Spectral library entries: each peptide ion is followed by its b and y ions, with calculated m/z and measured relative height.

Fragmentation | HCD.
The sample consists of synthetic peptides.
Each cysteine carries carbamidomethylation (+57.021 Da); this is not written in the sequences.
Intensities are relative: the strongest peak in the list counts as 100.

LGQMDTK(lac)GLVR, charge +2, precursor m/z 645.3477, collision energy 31
171.113 19 b2
175.119 100 y1
274.187 19 y2
299.171 36 b3
387.271 17 y3
430.212 3 b4
430.745 2 y7 2+
444.293 21 y4
545.239 9 b5
558.292 7 b10 2+
588.806 5 y10 2+
644.409 53 y5
745.457 24 y6
846.403 3 b7
860.484 34 y7
991.524 39 y8
1119.583 4 y9
1176.604 23 y10

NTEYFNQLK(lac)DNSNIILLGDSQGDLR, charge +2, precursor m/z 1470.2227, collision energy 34
175.119 30 y1
216.098 25 b2
288.203 100 y2
675.342 44 y6
847.390 76 y8
960.474 40 y9
1073.559 37 y10

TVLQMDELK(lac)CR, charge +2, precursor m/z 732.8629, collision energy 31
175.119 47 y1
201.123 100 b2
314.207 24 b3
442.266 5 b4
446.713 1 y6 2+
573.307 4 b5
688.333 1 b6
777.392 2 y5
930.460 1 b8

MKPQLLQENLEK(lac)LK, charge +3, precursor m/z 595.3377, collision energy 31
147.113 71 y1
243.131 16 b4 2+
260.143 42 b2
260.197 44 y2
295.181 13 y4 2+
299.673 15 b5 2+
351.723 10 y5 2+
356.215 13 b6 2+
408.745 1 y6 2+
420.244 20 b7 2+
460.313 66 y3
473.266 4 y7 2+
484.765 1 b8 2+
485.254 38 b4
589.356 100 y4
598.329 56 b10 2+
598.338 56 b5
662.850 1 b11 2+
702.440 70 y5
711.422 36 b6
714.409 3 y11 2+
762.935 24 y12 2+
816.483 66 y6
826.983 4 y13 2+
945.525 62 y7
968.523 12 b8
1073.584 23 y8
1082.566 8 b9
1186.668 12 y9
1299.752 17 y10

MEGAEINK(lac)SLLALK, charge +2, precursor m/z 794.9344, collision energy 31
147.113 100 y1
260.197 26 y2
261.090 63 b2
318.112 40 b3
331.234 20 y3
389.149 14 b4
444.318 14 y4
479.800 3 y8 2+
516.737 2 b9 2+
518.192 22 b5
536.342 1 y9 2+
557.402 10 y5
573.279 3 b10 2+
644.434 16 y6
665.340 6 b12 2+
729.414 7 y13 2+
745.319 2 b7
844.550 13 y7
945.435 6 b8
958.593 36 y8
1071.677 41 y9
1145.551 2 b10
1200.720 14 y10
1258.635 2 b11
1271.757 7 y11
1328.778 24 y12
1329.672 1 b12
1457.821 1 y13

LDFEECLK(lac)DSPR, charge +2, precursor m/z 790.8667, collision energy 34
175.119 99 y1
229.118 51 b2
272.172 50 y2
359.204 100 y3
376.187 28 b3
474.231 73 y4
505.229 11 b4
674.347 92 y5
787.431 75 y6
1205.547 34 y9

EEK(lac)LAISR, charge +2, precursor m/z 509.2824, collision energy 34
175.119 18 y1
259.092 3 b2
262.151 29 y2
375.235 30 y3
380.240 4 y6 2+
446.272 100 y4
459.209 11 b3
559.356 87 y5
572.293 1 b4
759.472 34 y6
888.515 2 y7

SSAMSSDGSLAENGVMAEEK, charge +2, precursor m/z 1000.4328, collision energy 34
147.113 19 y1
175.071 13 b2
246.108 97 b3
276.155 35 y2
377.149 19 b4
405.198 25 y3
464.181 11 b5
476.235 77 y4
607.276 100 y5
706.344 12 y6
763.365 40 y7
877.408 51 y8
1006.451 53 y9
1077.488 90 y10
1190.572 39 y11
1277.604 21 y12
1334.626 54 y13
1449.653 20 y14
1536.685 31 y15
1623.717 42 y16

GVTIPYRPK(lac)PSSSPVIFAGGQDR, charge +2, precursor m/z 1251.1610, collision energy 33
157.097 10 b2
175.119 100 y1
258.145 42 b3
787.446 17 b7
1059.558 17 y10
1066.050 30 y19 2+
1122.592 52 y20 2+
1233.622 17 y12
1417.707 37 y14
1442.764 18 b13
1714.876 52 y16

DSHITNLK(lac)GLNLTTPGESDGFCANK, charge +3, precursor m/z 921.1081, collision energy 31
147.113 17 y1
203.066 1 b2
261.156 20 y2
332.193 23 y3
334.654 1 b6 2+
340.125 100 b3
391.196 2 b7 2+
449.690 1 y8 2+
453.209 53 b4
491.254 12 b8 2+
492.223 3 y4
519.764 37 b9 2+
542.722 3 y10 2+
554.257 36 b5
576.306 19 b10 2+
633.328 17 b11 2+
668.300 29 b6
689.870 84 b12 2+
696.313 9 y6
740.394 13 b13 2+
781.384 86 b7
805.859 1 y15 2+
981.500 97 b8
1033.505 1 b19 2+
1038.521 74 b9
1084.436 11 y10
1104.534 2 y20 2+
1151.605 47 b10
1211.600 1 y22 2+
1265.648 31 b11
1378.733 25 b12
1479.780 9 b13
1580.828 4 b14

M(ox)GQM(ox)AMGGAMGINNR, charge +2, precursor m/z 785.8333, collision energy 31
175.119 83 y1
205.064 15 b2
289.162 13 y2
333.123 43 b3
403.205 35 y3
445.219 2 y9 2+
480.158 19 b4
516.289 3 y4
551.195 12 b5
573.310 26 y5
682.236 7 b6
704.351 33 y6
739.257 3 b7
775.388 14 y7
832.409 32 y8
889.431 100 y9
998.356 1 b10
1020.471 72 y10
1091.508 45 y11
1238.544 14 y12
1282.505 2 b13
1366.602 1 y13

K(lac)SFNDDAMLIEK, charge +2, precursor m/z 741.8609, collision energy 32
147.113 71 y1
276.155 67 y2
288.155 100 b2
389.239 66 y3
425.682 2 b7 2+
435.224 41 b3
502.324 43 y4
547.745 1 b9 2+
549.267 8 b4
598.287 1 y10 2+
633.364 22 y5
664.294 12 b5
704.401 31 y6
779.321 6 b6
819.428 40 y7
850.358 3 b7
934.455 50 y8
981.398 8 b8
1048.498 55 y9
1094.482 6 b9
1195.566 70 y10
1282.598 62 y11

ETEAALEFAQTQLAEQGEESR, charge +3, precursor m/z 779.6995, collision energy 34
175.119 89 y1
231.098 23 b2
262.151 35 y2
360.140 15 b3
391.194 24 y3
502.214 15 b5
577.258 47 y5
705.316 40 y6
723.845 15 y13 2+
744.341 25 b7
834.359 42 y7
905.396 100 y8
1018.480 54 y9
1146.539 25 y10